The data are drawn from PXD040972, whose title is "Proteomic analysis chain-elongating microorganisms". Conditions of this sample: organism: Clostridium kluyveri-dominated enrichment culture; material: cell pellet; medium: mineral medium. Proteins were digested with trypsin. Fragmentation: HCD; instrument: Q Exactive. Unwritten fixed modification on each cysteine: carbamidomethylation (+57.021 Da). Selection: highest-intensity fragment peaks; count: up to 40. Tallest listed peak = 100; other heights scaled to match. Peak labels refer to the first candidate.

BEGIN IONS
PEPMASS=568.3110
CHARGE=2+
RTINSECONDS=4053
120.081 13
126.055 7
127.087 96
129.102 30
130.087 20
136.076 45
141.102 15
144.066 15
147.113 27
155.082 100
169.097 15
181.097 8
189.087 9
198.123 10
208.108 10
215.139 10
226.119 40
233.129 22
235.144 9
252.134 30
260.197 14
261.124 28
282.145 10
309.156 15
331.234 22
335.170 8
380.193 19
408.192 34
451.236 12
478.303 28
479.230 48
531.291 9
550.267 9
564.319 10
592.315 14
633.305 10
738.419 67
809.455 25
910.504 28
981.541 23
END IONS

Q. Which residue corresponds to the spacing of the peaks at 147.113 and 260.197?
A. The observed gap, 113.084, agrees with the residue mass of leucine or isoleucine (L/I), 113.084.

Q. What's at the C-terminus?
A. The residue is lysine (K).

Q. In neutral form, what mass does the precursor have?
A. It is 1134.607 Da, since (m/z − 1.00728) × 2 gives that value.

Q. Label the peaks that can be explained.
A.
b2: 155.082
a2: 127.087
y6: 738.419
int. APYF: 479.230
Imm-Y: 136.076
b3: 226.119
int. PYF: 408.192
y1-H2O: 129.102
y8: 910.504
int. PY: 261.124
y4: 478.303
y1: 147.113
y7: 809.455
y9: 981.541
int. PY-CO: 233.129
y3: 331.234
y1-NH3: 130.087
b5-H2O: 380.193
b4-H2O: 309.156
int. PA: 169.097
int. PA-CO: 141.102
int. PYFAL: 592.315
y2: 260.197
Imm-F: 120.081
b3-H2O: 208.108
a3: 198.123
y10-NH3++: 531.291

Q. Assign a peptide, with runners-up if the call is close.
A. GPATAPYFALK (prob. 0.99)

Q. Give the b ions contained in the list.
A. b2 and b3.